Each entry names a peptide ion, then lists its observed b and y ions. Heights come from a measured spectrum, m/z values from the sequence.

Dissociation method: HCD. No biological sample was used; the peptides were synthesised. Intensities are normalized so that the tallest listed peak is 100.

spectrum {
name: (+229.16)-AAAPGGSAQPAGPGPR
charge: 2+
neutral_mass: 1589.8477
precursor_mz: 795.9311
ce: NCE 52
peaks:
175.119 7 (y1), 272.172 5 (y2),
301.207 100 (b1), 329.193 2 (y3),
372.244 76 (b2), 426.246 8 (y4),
443.282 33 (b3), 483.267 7 (y5),
554.305 1 (y6), 597.356 2 (b5),
651.357 7 (y7), 654.377 4 (b6),
741.409 5 (b7), 812.446 2 (b8),
940.505 1 (b9), 994.506 1 (y11),
1051.528 1 (y12), 1148.581 3 (y13)
}

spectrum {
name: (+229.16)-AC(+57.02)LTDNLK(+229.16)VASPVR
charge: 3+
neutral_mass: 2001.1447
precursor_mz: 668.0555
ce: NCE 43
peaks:
175.119 100 (y1), 274.187 2 (y2),
301.207 47 (b1), 371.240 25 (y3),
458.272 18 (y4), 461.238 57 (b2),
493.321 6 (y7 2+), 529.309 24 (y5),
549.863 6 (y8 2+), 574.322 22 (b3),
606.885 28 (y9 2+), 628.378 21 (y6),
664.398 1 (y10 2+), 675.370 13 (b4),
687.894 33 (b8 2+), 714.922 4 (y11 2+),
737.429 14 (b9 2+), 771.464 2 (y12 2+),
772.947 9 (b10 2+), 790.397 41 (b5),
816.463 8 (b11 2+), 851.480 6 (y13 2+),
904.440 22 (b6), 914.524 7 (b13 2+),
985.636 7 (y7), 1017.524 9 (b7),
1212.763 3 (y9), 1327.790 3 (y10),
1428.837 3 (y11)
}

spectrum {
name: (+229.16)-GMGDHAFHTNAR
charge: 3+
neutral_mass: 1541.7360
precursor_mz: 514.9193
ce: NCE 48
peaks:
175.119 19 (y1), 246.156 5 (y2),
287.192 9 (b1), 299.656 3 (y5 2+),
360.199 5 (y3), 364.173 13 (b5 2+),
399.692 2 (b6 2+), 418.232 8 (b2),
461.247 19 (y4), 475.254 13 (b3),
563.263 2 (y10 2+), 590.281 100 (b4),
592.279 5 (b9 2+), 598.306 10 (y5),
727.339 5 (b5), 745.374 7 (y6),
798.377 2 (b6), 816.411 3 (y7)
}

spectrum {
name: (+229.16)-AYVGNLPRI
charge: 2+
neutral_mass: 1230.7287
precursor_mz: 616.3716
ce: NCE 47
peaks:
132.102 1 (y1), 288.203 4 (y2),
301.207 100 (b1), 385.256 40 (y3),
464.271 98 (b2), 466.272 2 (y8 2+),
498.340 7 (y4), 550.824 1 (b8 2+),
563.339 43 (b3), 612.383 3 (y5),
620.361 74 (b4), 669.404 8 (y6),
734.403 86 (b5), 768.473 5 (y7),
847.488 8 (b6), 931.536 6 (y8)
}

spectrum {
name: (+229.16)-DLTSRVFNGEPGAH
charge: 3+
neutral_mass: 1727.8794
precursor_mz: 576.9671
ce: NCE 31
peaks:
156.077 100 (y1), 227.114 10 (y2),
284.135 2 (y3), 345.197 6 (b1),
381.188 28 (y4), 401.735 3 (b5 2+),
458.281 2 (b2), 524.803 1 (b7 2+),
559.329 2 (b3), 581.825 2 (b8 2+),
610.335 5 (b9 2+), 674.857 54 (b10 2+),
723.383 3 (b11 2+), 751.894 37 (b12 2+),
787.412 60 (b13 2+), 1348.706 1 (b10)
}

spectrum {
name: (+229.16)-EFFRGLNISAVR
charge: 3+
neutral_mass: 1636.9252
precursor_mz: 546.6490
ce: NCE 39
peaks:
175.119 100 (y1), 274.187 5 (y2),
345.224 11 (y3), 359.213 25 (b1),
405.229 21 (b4 2+), 432.257 46 (y4),
433.740 4 (b5 2+), 490.282 5 (b6 2+),
493.299 4 (y9 2+), 506.281 32 (b2),
545.341 27 (y5), 566.833 7 (y10 2+),
603.845 18 (b8 2+), 640.367 30 (y11 2+),
647.361 70 (b9 2+), 653.350 18 (b3),
659.383 32 (y6), 682.880 61 (b10 2+),
732.414 21 (b11 2+), 772.468 5 (y7),
829.489 29 (y8)
}

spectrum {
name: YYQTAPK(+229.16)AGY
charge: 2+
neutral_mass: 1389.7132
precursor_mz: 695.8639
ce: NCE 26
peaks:
327.134 8 (b2), 382.729 3 (y5 2+),
455.193 7 (b3), 532.801 6 (y8 2+),
556.240 6 (b4), 627.277 7 (b5),
667.398 2 (y4), 764.450 100 (y5),
835.488 20 (y6), 936.535 28 (y7),
1064.594 10 (y8)
}

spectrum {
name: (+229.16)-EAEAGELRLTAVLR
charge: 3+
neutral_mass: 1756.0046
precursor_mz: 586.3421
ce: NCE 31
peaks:
175.119 37 (y1), 288.203 2 (y2),
359.213 7 (b1), 387.271 2 (y3),
414.774 1 (y7 2+), 430.250 3 (b2),
458.309 6 (y4), 471.316 100 (y8 2+),
543.293 9 (b8 2+), 559.356 7 (y5),
599.867 28 (y11 2+), 630.330 7 (b4),
650.359 3 (b10 2+), 664.388 3 (y12 2+),
672.440 16 (y6), 685.878 20 (b11 2+),
687.351 12 (b5), 699.907 11 (y13 2+),
735.412 37 (b12 2+), 791.954 37 (b13 2+),
816.394 56 (b6), 929.478 3 (b7)
}

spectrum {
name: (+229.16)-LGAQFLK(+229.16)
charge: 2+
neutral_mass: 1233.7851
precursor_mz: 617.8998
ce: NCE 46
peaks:
343.254 62 (b1), 376.276 88 (y1),
400.276 77 (b2), 471.313 74 (b3),
489.360 52 (y2), 599.371 100 (b4),
636.428 34 (y3), 746.440 40 (b5),
764.487 10 (y4), 835.524 5 (y5),
859.524 7 (b6), 892.545 19 (y6)
}

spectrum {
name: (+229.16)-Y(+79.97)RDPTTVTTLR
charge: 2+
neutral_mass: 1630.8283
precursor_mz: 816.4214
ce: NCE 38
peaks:
175.119 80 (y1), 288.203 9 (y2),
389.251 7 (y3), 473.200 18 (b1),
490.298 11 (y4), 522.242 2 (b6 2+),
580.325 2 (y10 2+), 589.367 6 (y5),
622.300 3 (b8 2+), 629.301 15 (b2),
672.824 3 (b9 2+), 690.414 4 (y6),
729.366 5 (b10 2+), 744.328 85 (b3),
791.462 2 (y7), 888.515 100 (y8),
1003.542 6 (y9), 1142.544 2 (b7)
}